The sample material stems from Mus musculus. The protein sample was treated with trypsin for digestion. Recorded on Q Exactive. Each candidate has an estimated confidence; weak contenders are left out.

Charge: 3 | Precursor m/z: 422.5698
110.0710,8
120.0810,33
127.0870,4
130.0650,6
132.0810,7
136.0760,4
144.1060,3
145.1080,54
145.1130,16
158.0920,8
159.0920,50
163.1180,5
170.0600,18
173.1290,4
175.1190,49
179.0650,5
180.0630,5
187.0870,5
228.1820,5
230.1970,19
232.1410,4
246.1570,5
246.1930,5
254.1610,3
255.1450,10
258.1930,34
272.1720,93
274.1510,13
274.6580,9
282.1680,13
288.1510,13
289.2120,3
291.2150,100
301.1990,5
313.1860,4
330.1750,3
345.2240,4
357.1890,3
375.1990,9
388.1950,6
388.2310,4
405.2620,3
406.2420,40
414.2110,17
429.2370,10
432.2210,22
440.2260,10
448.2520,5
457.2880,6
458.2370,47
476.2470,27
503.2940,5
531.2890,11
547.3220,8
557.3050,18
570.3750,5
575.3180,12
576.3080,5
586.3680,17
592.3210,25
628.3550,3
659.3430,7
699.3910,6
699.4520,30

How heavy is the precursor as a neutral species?
1264.688 Da, found by subtracting 1.00728 from the m/z and multiplying the difference by 3.

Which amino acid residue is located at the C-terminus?
The residue is lysine (K).

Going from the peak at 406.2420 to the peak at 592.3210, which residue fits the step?
Gap: 186.0790 | Match: tryptophan (W) | Residue mass: 186.0793

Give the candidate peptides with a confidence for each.
(+144.10)-ETTVVWDK(+144.10) [99%]

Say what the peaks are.
y(1) = 291.2150, y(2) = 406.2420, y(3) = 592.3210, b(1) = 274.1510, b(2) = 375.1990, b(3) = 476.2470, b(4) = 575.3180, y(2)-H2O = 388.2310, y(3)-NH3^2 = 288.1510, b(2)-H2O = 357.1890, b(3)-H2O = 458.2370, b(4)-H2O = 557.3050, a(1) = 246.1570, a(3) = 448.2520, a(4) = 547.3220, immonium W = 159.0920, cleaved tag = 145.1080

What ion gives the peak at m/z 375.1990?
The signal at m/z 375.1990 is annotated b(2): the first 2 residues (ET), charge 1+.

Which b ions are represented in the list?
b1, b2, b3 and b4.

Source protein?
Glycerol kinase 2 (Gk2, Q9WU65), residues 95 to 102 (other genes whose proteins hold it: 1).